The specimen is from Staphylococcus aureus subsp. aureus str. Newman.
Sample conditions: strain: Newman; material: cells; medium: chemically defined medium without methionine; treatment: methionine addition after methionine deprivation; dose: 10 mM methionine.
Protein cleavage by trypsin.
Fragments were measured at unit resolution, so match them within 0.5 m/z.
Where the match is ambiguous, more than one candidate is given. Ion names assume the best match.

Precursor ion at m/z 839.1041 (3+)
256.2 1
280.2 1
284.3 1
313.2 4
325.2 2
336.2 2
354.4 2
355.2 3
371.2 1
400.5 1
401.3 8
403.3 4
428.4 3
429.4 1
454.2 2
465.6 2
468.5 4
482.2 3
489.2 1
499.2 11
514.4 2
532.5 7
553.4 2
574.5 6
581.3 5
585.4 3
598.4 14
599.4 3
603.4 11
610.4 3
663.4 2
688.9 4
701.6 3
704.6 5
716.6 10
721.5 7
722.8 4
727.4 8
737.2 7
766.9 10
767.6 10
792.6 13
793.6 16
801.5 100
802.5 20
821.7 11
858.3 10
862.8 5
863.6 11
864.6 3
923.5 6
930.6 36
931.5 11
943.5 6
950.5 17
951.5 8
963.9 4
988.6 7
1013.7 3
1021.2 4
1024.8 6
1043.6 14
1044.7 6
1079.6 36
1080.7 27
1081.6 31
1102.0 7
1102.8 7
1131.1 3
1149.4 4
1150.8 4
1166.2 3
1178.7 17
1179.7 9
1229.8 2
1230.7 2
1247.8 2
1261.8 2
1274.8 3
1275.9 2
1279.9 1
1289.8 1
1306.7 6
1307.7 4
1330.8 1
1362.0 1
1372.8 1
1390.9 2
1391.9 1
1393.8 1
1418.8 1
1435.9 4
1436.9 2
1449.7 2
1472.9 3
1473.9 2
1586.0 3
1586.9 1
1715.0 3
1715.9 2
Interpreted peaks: 313.2 y2, 428.4 y3, 704.6 y5, 801.5 y6, 401.3 y6++, 930.6 y7, 1043.6 y8, 1229.8 y10, 862.8 y14++, 1149.4 y19++, 766.9 y19+++, 355.2 b3, 468.5 b4, 792.6 b7, 701.6 b12++, 1472.9 b13, 737.2 b13++, 1586.0 b14, 793.6 b14++, 1715.0 b15, 858.3 b15++, 1166.2 b20++, 429.4 y3 isotope, 802.5 y6 isotope, 931.5 y7 isotope, 1230.7 y10 isotope, 1473.9 b13 isotope, 1586.9 b14 isotope, 1715.9 b15 isotope
First choice: AFK[+8.0142]LPNLPYAYDALEPYIDQR[+10.0083] 99%
Formula: C106[13C]12H173N21[15N]6O33
Monoisotopic mass: 2514.2914 Da
Error: -0.4 ppm
Explained intensity: 42%
Cleavages seen: 13 of 20
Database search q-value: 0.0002
Protein: Superoxide dismutase [Mn/Fe] 2 (sodM, P66830)